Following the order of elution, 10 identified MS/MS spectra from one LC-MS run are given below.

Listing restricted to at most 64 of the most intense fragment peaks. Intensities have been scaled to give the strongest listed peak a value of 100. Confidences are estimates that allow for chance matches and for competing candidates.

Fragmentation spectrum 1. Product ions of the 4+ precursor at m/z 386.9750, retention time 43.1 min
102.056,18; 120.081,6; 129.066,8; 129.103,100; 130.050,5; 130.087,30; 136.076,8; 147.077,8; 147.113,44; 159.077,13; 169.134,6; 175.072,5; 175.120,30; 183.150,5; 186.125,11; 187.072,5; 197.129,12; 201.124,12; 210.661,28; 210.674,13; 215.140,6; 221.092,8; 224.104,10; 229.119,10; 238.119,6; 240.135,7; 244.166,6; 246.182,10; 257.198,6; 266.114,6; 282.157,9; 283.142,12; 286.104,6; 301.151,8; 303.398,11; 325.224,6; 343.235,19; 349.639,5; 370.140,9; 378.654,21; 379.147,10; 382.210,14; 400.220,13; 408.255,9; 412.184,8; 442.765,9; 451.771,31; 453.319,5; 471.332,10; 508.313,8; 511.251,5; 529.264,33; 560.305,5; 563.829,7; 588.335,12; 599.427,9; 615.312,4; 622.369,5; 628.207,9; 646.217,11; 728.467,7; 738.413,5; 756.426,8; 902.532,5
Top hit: DGKVEISSEKKPVK selected as M+1 - 99%
Assignments:
E immonium 102.06
y1-H2O 129.10
y1-NH3 130.09
y1 147.11
y2 246.18
b3-H2O 283.14
b3 301.15
y3-H2O 325.22
y3 343.24
b4-H2O 382.21
b4 400.22
y7++ 408.26
y8-H2O++ 442.77
y8++ 451.77
y4-H2O 453.32
y4 471.33
y9++ 508.31
b5-H2O 511.25
b5 529.26
y10-H2O++ 563.83
y5 599.43
y11++ 622.37
y6 728.47
y8 902.53

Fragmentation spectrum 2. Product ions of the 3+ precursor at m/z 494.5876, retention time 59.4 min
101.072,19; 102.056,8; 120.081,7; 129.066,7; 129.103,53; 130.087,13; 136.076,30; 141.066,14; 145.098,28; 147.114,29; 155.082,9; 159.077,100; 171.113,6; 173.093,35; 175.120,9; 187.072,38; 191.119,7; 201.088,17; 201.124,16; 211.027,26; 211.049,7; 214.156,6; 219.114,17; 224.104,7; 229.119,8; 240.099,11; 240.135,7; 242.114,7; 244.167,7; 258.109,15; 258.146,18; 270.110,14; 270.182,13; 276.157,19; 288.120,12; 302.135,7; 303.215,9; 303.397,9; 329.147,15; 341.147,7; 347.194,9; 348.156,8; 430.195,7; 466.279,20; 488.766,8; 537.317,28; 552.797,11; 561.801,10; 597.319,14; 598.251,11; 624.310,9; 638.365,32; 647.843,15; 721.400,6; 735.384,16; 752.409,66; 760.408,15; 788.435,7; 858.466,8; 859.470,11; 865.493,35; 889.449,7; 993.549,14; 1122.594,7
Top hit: DATAEQINTAYRK selected as M+1 - 99%
Assignments:
Q immonium 101.07
E immonium 102.06
y1-H2O 129.10
y1-NH3 130.09
Y immonium 136.08
AT-CO internal 145.10
y1 147.11
AT-H2O internal 155.08
a2 159.08
AT internal 173.09
b2 187.07
AE internal 201.09
EQ-H2O internal 240.10
EQ internal 258.11
b3-H2O 270.11
b3 288.12
TAE internal 302.14
y2 303.22
AEQ internal 329.15
b4-H2O 341.15
TAEQ internal 430.20
y3 466.28
y8-NH3++ 488.77
y4 537.32
y9-H2O++ 552.80
y9++ 561.80
y10++ 597.32
b6-H2O 598.25
y5 638.37
y11++ 647.84
y6-NH3 735.38
y6 752.41
y7 865.49
y8 993.55
y9 1122.59

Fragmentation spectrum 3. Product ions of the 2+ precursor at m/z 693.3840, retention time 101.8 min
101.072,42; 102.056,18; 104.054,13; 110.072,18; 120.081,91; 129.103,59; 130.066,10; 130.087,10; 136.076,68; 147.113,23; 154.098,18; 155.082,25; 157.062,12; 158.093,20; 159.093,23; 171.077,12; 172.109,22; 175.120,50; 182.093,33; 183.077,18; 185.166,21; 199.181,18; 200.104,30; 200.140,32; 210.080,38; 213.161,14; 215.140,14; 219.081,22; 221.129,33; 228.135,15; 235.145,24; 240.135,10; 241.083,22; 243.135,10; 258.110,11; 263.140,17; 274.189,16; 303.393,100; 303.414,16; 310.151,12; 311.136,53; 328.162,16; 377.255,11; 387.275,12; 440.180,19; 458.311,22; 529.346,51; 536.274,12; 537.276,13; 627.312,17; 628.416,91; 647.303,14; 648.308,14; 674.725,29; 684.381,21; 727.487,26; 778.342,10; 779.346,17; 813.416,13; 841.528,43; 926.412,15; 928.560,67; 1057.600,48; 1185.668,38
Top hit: QAQESNVVAALVR selected as M+1 - 99%
Assignments:
a1 101.07
E immonium 102.06
y1-NH3 158.09
a2 172.11
y1 175.12
b2-H2O 182.09
b2-NH3 183.08
LV-CO internal 185.17
b2 200.10
LV internal 213.16
QE internal 258.11
y2 274.19
b3-H2O 310.15
b3-NH3 311.14
b3 328.16
y3 387.28
b4-NH3 440.18
y4 458.31
y5 529.35
y6 628.42
y7 727.49
y8 841.53
y9 928.56
y10 1057.60
y11 1185.67

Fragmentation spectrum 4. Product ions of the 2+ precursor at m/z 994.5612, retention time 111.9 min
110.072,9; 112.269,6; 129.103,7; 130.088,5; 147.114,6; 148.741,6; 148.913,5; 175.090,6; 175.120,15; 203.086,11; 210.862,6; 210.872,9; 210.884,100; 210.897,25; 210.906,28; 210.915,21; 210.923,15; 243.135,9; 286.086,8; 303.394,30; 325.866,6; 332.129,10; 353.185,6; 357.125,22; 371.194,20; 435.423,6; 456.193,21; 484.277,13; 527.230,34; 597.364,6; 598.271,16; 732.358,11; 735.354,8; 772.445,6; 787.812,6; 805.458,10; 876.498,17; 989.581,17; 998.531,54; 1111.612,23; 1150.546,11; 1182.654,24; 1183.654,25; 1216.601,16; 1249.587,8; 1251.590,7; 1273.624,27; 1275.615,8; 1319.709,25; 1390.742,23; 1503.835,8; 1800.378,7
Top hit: LEQLLAHALPENQEIIR selected as M+1 - 99%
Assignments:
H immonium 110.07
y1 175.12
b2 243.14
b3-H2O 353.19
b3 371.19
b4 484.28
b5 597.36
b7 805.46
b8 876.50
b9 989.58
y8 998.53
y9 1111.61
y10 1182.65
y10 M+1 1183.65
y11 1319.71
y12 1390.74
y13 1503.84

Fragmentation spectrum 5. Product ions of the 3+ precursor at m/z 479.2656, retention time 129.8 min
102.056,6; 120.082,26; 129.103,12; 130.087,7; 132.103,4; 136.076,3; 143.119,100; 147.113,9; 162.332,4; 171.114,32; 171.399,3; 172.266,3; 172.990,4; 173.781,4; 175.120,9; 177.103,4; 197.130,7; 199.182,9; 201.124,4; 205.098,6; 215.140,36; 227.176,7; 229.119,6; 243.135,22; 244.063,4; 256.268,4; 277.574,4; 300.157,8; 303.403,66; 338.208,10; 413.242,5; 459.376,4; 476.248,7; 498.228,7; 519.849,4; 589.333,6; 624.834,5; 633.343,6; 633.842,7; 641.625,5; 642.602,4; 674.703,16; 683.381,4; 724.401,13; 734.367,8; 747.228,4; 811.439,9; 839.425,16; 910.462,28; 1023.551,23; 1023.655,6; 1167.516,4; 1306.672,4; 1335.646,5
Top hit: AVEILADIIQNSK with a sodium ion in place of a proton (+21.982 Da); the site is not settled - 90%
Assignments:
E immonium 102.06
y1-H2O 129.10
y1-NH3 130.09
a2 143.12
y1 147.11
b2 171.11
IL-CO internal 199.18
VE-CO internal 201.12
EI-CO internal 215.14
IL internal 227.18
VE internal 229.12
EI internal 243.14
b3 300.16
b4 413.24
y4 476.25
y5 589.33
y11-NH3++ 624.83
y11++ 633.34
y11++ M+1 633.84
b7 734.37
y7 839.43
y8 910.46
y9 1023.55

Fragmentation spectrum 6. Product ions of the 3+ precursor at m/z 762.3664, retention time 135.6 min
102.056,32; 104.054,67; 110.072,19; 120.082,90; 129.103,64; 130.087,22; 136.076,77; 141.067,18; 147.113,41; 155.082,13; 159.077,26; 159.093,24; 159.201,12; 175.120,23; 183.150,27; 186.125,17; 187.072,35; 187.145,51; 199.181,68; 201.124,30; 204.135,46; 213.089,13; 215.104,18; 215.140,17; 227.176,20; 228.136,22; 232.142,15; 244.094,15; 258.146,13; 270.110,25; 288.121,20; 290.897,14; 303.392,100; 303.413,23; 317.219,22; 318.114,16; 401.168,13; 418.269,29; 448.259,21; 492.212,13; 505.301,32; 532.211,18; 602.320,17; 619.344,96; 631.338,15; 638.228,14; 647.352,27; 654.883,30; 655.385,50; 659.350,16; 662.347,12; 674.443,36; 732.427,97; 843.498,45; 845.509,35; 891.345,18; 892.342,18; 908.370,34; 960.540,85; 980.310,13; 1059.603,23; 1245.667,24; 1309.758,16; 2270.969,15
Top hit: GTEEYDNVMGEVDIINSTLGK selected as M+1 - 99%
Assignments:
E immonium 102.06
M immonium 104.05
y1-H2O 129.10
y1-NH3 130.09
Y immonium 136.08
b2-H2O 141.07
y1 147.11
b2 159.08
y2-H2O 186.13
GE internal 187.07
TL-CO internal 187.15
II-CO internal 199.18
y4-NH3++ 201.12
y2 204.14
VD internal 215.10
TL internal 215.14
II internal 227.18
IN internal 228.14
b3-H2O 270.11
b3 288.12
y3 317.22
MGE internal 318.11
GEVD internal 401.17
y4 418.27
YDNV internal 492.21
y5 505.30
y6-NH3 602.32
y6 619.34
y7 732.43
y8 845.51
b8-NH3 891.35
b8-NH3 M+1 892.34
b8 908.37
y9 960.54
y10 1059.60
y12 1245.67

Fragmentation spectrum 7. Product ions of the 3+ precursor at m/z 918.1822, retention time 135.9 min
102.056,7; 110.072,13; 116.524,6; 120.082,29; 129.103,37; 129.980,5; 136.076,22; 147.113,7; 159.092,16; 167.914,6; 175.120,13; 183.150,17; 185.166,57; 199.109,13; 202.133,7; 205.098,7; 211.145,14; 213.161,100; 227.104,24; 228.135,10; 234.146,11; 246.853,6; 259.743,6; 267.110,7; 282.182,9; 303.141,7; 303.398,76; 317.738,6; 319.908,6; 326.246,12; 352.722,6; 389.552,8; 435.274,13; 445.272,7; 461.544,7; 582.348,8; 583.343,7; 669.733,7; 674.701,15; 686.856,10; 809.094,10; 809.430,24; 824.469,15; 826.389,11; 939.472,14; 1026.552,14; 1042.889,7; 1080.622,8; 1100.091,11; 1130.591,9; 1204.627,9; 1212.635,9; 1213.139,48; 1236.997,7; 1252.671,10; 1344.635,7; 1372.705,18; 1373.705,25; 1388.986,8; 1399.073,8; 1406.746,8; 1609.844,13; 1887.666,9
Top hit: VLLPEFGGTKVN[Deamidated]LEGDQKELFLFR selected as M+2 - 90%
Assignments:
E immonium 102.06
F immonium 120.08
y1 175.12
a2 185.17
b2 213.16
b3 326.25
y3 435.27
y4 582.35
y21+++ 809.09
y21+++ M+1 809.43
y6 824.47
y18++ 1026.55
y8 1080.62
y19++ 1100.09
y21-NH3++ 1204.63
y21++ 1213.14
y10 1252.67
y13 1609.84

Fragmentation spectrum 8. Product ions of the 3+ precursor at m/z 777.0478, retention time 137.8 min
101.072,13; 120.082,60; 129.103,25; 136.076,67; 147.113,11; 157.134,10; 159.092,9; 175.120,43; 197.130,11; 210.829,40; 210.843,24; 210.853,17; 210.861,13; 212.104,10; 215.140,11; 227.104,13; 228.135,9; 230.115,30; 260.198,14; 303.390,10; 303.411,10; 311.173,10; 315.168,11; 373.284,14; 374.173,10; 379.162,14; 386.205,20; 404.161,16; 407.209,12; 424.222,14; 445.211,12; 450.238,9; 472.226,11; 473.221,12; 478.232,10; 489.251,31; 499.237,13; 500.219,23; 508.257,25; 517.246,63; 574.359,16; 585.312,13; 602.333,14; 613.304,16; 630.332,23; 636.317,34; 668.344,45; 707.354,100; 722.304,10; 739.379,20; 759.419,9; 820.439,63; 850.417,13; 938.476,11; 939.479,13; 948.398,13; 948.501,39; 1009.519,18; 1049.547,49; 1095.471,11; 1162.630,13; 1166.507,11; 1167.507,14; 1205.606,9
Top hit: ASYGVEDPEFAITQLAQTTMR selected as M+1 - 99%
Assignments:
Q immonium 101.07
F immonium 120.08
Y immonium 136.08
y1 175.12
IT-H2O internal 197.13
TQ-H2O internal 212.10
IT internal 215.14
PE internal 227.10
TQ internal 230.12
PEF internal 374.17
b4 379.16
y3 407.21
PEFA internal 445.21
a5 450.24
b5 478.23
y4 508.26
y5 636.32
y6 707.35
b7 722.30
y7 820.44
b9 948.40
y8 948.50
y9 1049.55
b10 1095.47
y10 1162.63
b11 1166.51
b11 M+1 1167.51

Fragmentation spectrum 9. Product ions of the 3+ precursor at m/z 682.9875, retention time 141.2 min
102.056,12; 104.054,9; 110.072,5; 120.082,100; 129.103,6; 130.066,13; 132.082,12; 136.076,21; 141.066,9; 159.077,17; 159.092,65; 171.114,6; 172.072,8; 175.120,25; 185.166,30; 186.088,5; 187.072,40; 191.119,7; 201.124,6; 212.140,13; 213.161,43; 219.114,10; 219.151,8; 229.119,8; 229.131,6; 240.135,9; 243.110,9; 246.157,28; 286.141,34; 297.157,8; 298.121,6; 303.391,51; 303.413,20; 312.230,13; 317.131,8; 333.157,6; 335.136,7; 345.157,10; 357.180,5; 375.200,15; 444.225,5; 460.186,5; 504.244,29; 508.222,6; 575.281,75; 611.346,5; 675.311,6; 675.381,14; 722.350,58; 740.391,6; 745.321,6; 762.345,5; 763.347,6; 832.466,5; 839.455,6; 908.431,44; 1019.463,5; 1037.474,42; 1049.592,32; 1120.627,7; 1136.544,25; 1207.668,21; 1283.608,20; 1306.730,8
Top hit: GEVAYGNAFVEWFAEEAR selected as M+2 - 98%
Assignments:
E immonium 102.06
F immonium 120.08
Y immonium 136.08
a2 159.08
W immonium 159.09
VA internal 171.11
GN internal 172.07
y1 175.12
NA internal 186.09
b2 187.07
AF-CO internal 191.12
EV-CO internal 201.12
AF internal 219.11
EV internal 229.12
y2-NH3 229.13
GNA internal 243.11
y2 246.16
b3 286.14
NAF internal 333.16
YGN internal 335.14
b4 357.18
y3 375.20
y4 504.24
y5 575.28
y6 722.35
b8-NH3 745.32
b8 762.35
b8 M+1 763.35
y7 908.43
y8-H2O 1019.46
y8 1037.47
y9 1136.54
y10 1283.61

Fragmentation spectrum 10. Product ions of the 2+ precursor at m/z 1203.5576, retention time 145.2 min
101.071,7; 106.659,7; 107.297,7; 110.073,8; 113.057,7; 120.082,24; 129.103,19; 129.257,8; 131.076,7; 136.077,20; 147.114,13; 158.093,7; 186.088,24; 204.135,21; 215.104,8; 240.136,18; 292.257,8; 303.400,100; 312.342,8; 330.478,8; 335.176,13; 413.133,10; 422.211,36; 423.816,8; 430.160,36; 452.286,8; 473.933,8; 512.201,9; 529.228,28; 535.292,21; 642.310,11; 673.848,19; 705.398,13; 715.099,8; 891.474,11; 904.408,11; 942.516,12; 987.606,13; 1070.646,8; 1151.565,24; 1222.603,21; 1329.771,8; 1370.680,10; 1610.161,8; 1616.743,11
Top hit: NAEDVLFDMFASEETGLISMGK selected as M+2 - 99%
Assignments:
F immonium 120.08
y1-H2O 129.10
y1 147.11
a2 158.09
b2 186.09
y2 204.14
DV internal 215.10
y3 335.18
b4-NH3 413.13
y4 422.21
b4 430.16
b5-NH3 512.20
b5 529.23
y5 535.29
b6 642.31
y7 705.40
b8 904.41
y11 1151.57
y12 1222.60

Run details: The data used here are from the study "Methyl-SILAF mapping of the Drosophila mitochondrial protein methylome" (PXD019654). Sample organism: Drosophila melanogaster. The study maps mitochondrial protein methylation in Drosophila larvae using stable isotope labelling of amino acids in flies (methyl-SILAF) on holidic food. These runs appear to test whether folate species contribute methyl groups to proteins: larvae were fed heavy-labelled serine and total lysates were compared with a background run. The protein sample was treated with trypsin for digestion. Precursors were fragmented using HCD.